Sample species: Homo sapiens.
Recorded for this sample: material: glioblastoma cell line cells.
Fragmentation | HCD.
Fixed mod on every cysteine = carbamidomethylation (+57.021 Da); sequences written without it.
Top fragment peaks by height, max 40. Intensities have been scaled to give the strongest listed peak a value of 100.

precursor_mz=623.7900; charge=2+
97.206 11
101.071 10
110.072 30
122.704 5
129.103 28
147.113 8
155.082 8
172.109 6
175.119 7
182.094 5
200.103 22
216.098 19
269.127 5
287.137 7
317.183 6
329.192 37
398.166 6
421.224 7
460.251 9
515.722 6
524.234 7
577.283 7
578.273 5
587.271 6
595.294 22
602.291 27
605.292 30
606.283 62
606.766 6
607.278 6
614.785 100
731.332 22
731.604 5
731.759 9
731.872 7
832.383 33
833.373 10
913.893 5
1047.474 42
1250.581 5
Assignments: 175.12 = y1, 329.19 = y3, 602.29 = y6, 731.33 = y7, 832.38 = y8, 1047.47 = y10, 524.23 = y10++, 200.10 = b2, 287.14 = b3, 515.72 = y10-NH3++, 182.09 = b2-H2O, 269.13 = b3-H2O, 398.17 = b4-NH3, 101.07 = a1, 172.11 = a2, 614.79 = parent-H2O++, 155.08 = GP internal, 216.10 = SQ internal
Best candidate: QASQTESADGPR - 99%
Modifications: none
Elemental formula: C48H79N17O22
Calculated monoisotopic mass: 1245.5586 Da
Mass error: +5.5 ppm
Bond coverage: 7 of 11
Protein match: KICSTOR complex protein SZT2 (SZT2, Q5T011)